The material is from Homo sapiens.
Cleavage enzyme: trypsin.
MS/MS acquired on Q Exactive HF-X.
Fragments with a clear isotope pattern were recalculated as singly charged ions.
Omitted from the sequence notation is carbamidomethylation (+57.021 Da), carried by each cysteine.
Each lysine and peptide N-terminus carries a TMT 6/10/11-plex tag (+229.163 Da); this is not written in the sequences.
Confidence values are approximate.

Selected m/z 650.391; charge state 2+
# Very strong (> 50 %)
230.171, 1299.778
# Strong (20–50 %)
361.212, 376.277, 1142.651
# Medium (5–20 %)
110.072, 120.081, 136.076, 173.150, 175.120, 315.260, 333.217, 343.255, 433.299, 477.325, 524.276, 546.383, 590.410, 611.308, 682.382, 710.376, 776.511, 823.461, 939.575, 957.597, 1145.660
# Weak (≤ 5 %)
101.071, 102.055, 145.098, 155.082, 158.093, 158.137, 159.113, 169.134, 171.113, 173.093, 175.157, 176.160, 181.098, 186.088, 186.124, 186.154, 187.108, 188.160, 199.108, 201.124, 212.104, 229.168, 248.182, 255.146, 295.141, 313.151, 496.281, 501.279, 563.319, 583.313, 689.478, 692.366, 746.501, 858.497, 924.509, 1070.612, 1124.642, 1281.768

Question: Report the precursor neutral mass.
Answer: 1298.767 Da = 2 × (m/z − 1.00728).

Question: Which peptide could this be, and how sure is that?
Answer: MYSVLTK
Chance of being right: 0.99

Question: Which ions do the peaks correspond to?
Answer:
376.277 y1
477.325 y2
590.410 y3
689.478 y4
776.511 y5
939.575 y6
361.212 b1
524.276 b2
611.308 b3
710.376 b4
823.461 b5
924.509 b6
692.366 b4-H2O
333.217 a1
496.281 a2
583.313 a3
682.382 a4
1299.778 precursor
136.076 Y immonium
230.171 tag ion